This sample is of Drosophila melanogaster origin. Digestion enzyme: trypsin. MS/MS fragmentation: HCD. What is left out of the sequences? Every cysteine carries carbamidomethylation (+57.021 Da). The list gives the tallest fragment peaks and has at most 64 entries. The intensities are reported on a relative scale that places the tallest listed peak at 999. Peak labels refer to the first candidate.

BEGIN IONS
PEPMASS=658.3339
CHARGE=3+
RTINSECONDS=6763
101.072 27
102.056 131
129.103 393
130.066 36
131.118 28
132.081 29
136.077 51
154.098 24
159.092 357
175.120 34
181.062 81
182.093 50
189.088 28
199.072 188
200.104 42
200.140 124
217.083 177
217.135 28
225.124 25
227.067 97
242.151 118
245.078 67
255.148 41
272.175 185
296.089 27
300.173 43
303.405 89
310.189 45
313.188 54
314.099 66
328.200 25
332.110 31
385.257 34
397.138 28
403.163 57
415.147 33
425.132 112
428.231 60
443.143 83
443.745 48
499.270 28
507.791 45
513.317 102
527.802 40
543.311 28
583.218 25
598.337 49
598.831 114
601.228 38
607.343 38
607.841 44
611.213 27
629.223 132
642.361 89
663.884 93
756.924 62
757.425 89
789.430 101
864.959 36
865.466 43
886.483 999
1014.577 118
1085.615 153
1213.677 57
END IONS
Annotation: 886.483 y7, 159.092 imm W, 272.175 y2, 217.083 a2, 1085.615 y9, 629.223 b5-H2O, 102.056 a1, 200.140 internal-AK, 242.151 internal-LQ, 1014.577 y8, 598.831 y10-NH3++, 513.317 y4, 789.430 y6, 227.067 b2-H2O, 663.884 y11++, 757.425 y12++ iso1, 642.361 y5, 443.143 b4-H2O, 245.078 b2, 314.099 b3-H2O, 756.924 y12++, 428.231 internal-WLQ, 403.163 internal-SEW, 1213.677 y10, 313.188 internal-LQA, 598.337 y10-H2O++, 443.745 y7++, 507.791 y8++, 607.841 y10++ iso1, 865.466 y14++ iso1, 300.173 internal-WL, 200.104 internal-QA, 255.148 y2-NH3, 607.343 y10++, 864.959 y14++, 385.257 y3, 175.120 y1, 332.110 b3, 499.270 internal-WLQA, 543.311 y9++, 101.072 imm Q, 328.200 internal-QAK
Assignment: EDSEWLQAKPFEQIPR (high)
Mods: none | Molecular formula: C89H133N23O28 | Precursor mass error: +5.5 ppm | Explained intensity: 75% | Bonds covered: 14 of 15 | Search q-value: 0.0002 | Protein: Probable cytochrome P450 12a4, mitochondrial (Cyp12a4, Q9VE00) | Protein's organism: Drosophila melanogaster | Order not fixed by the main ion series: E1-D2